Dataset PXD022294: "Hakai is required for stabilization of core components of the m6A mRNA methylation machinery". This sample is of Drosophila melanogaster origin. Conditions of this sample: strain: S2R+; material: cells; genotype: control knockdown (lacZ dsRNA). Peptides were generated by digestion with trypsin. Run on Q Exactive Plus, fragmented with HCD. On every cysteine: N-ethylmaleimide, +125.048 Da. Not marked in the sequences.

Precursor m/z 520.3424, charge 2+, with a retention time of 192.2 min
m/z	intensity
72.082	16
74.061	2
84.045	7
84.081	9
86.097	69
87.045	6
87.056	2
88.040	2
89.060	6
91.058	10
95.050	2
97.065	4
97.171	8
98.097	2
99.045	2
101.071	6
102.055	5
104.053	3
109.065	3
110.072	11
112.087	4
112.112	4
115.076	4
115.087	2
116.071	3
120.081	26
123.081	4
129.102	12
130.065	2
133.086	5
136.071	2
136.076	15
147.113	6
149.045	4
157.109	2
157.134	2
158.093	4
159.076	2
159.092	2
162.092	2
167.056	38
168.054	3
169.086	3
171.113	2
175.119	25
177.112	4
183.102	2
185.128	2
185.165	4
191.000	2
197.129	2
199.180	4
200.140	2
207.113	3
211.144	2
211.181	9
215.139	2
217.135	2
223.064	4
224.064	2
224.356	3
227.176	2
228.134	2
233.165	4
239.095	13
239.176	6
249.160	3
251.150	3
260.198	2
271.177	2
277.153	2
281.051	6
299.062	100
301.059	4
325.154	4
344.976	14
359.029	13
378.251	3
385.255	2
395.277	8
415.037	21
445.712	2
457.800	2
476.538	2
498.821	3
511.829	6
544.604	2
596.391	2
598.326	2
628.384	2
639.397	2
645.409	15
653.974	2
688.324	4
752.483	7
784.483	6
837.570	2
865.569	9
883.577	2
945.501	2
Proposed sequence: (+26.02)-VLRPFLLR (prob. 45%); or (+26.02)-VIRPFLLR (prob. 30%); or another sequence or form (prob. 25%)
Fragment assignments for the leading candidate:
72.082 → V immonium
86.097 → L/I immonium
98.097 → a1
112.087 → R-NH3 immonium
120.081 → F immonium
157.109 → y1-H2O
158.093 → y1-NH3
175.119 → y1
211.181 → a2
239.176 → b2
271.177 → y2-NH3
378.251 → b3-NH3
395.277 → b3
457.800 → y7(2+)
511.829 → precursor-NH3(2+)
628.384 → y5-NH3
639.397 → b5
645.409 → y5
752.483 → b6
784.483 → y6-NH3
837.570 → a7
865.569 → b7